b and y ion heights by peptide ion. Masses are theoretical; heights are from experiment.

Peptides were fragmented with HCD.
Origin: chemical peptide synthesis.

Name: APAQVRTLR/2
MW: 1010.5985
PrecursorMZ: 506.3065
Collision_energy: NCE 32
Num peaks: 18
169.097 49 b2
175.119 100 y1
240.134 16 b3
288.203 6 y2
322.714 3 y5^2+
368.193 11 b4
386.743 5 y6^2+
389.251 18 y3
422.262 11 y7^2+
467.261 6 b5
470.788 72 y8^2+
545.352 5 y4
623.362 8 b6
644.420 6 y5
724.410 15 b7
772.479 5 y6
837.494 48 b8
843.516 11 y7

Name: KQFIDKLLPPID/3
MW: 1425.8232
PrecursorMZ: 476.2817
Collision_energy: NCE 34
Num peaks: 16
134.045 30 y1
247.129 4 y2
257.161 3 b2
344.182 5 y3
404.229 4 b3
437.263 11 b7^2+
441.234 17 y4
493.805 100 b8^2+
517.313 8 b4
542.332 35 b9^2+
590.858 9 b10^2+
632.340 6 b5
647.400 1 b11^2+
760.435 5 b6
873.519 5 b7
986.603 3 b8

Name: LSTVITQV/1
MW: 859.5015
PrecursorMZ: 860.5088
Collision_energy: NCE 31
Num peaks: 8
201.123 28 b2
246.145 31 y2
302.171 40 b3
347.193 39 y3
401.239 100 b4
460.277 8 y4
514.324 14 b5
615.371 7 b6

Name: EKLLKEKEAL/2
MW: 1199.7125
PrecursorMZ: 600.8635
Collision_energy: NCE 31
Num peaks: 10
132.102 17 y1
203.139 27 y2
258.145 28 b2
371.229 80 b3
499.798 27 b8^2+
535.316 61 b9^2+
589.319 36 y5
717.414 84 y6
830.498 100 y7
943.582 70 y8

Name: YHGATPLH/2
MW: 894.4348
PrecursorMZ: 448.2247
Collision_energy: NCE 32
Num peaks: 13
156.077 100 y1
269.161 5 y2
301.130 56 b2
358.151 6 b3
366.214 36 y3
366.693 37 y7^2+
429.188 5 b4
467.261 4 y4
530.236 9 b5
538.298 3 y5
595.320 30 y6
627.289 2 b6
740.373 4 b7

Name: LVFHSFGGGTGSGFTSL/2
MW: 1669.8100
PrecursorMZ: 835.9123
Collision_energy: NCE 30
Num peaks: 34
110.071 14 immonium H
132.102 21 y1
213.160 19 b2
219.134 100 y2
320.182 41 y3
360.228 3 b3
467.250 7 y4
497.287 29 b4
502.253 6 b10^2+
524.271 3 y5
530.764 9 b11^2+
574.280 9 b12^2+
584.319 32 b5
602.791 14 b13^2+
611.304 5 y6
668.325 7 y7
676.325 12 b14^2+
726.849 28 b15^2+
729.836 2 y15^2+
731.388 24 b6
769.373 2 y8
770.365 7 b16^2+
788.409 19 b7
845.430 18 b8
902.452 23 b9
940.437 5 y11
1003.500 24 b10
1060.521 21 b11
1087.505 3 y12
1147.553 28 b12
1204.575 71 b13
1351.643 54 b14
1452.691 12 b15
1458.665 5 y15

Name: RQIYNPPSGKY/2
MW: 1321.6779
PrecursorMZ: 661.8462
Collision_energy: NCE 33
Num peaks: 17
182.081 3 y1
285.167 3 b2
310.176 8 y2
338.182 5 b5^2+
367.198 4 y3
386.709 2 b6^2+
398.251 8 b3
454.230 1 y4
551.282 8 y5
561.314 14 b4
648.335 35 y6
675.357 100 b5
762.378 2 y7
772.410 6 b6
956.495 11 b8
1013.516 15 b9
1141.611 2 b10

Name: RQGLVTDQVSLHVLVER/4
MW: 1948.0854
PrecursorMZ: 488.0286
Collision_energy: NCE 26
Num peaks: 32
175.119 5 y1
228.140 8 b4^2+
277.674 2 b5^2+
285.167 2 b2
304.162 4 y2
328.198 12 b6^2+
342.188 22 b3
376.724 19 y6^2+
385.711 3 b7^2+
403.230 8 y3
432.242 1 y11^3+
433.266 8 y7^2+
449.741 2 b8^2+
455.272 100 b4
465.925 10 y12^3+
476.782 39 y8^2+
499.275 1 b9^2+
516.314 17 y4
526.317 49 y9^2+
554.341 74 b5
590.346 25 y10^2+
615.382 18 y5
647.859 50 y11^2+
655.389 11 b6
698.383 58 y12^2+
747.917 5 y13^2+
752.441 18 y6
770.416 9 b7
865.525 5 y7
898.474 7 b8
952.557 18 y8
1051.626 4 y9

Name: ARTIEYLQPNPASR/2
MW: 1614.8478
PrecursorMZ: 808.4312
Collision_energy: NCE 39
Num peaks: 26
175.119 82 y1
228.146 30 b2
262.151 15 y2
329.193 12 b3
333.188 6 y3
424.237 6 b7^2+
430.241 52 y4
442.277 6 b4
488.267 3 b8^2+
544.284 6 y5
571.320 48 b5
641.337 100 y6
642.341 15 b11^2+
734.383 45 b6
769.395 33 y7
772.913 6 y13^2+
847.467 39 b7
882.479 39 y8
975.526 73 b8
1045.542 61 y9
1174.585 45 y10
1186.621 42 b10
1287.669 21 y11
1354.711 3 b12
1388.717 30 y12
1441.743 3 b13

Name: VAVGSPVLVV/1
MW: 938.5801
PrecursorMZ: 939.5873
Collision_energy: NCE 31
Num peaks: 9
171.113 13 b2
270.181 11 b3
327.203 10 b4
414.235 35 b5
511.287 59 b6
526.360 100 y5
610.356 39 b7
723.440 75 b8
822.508 17 b9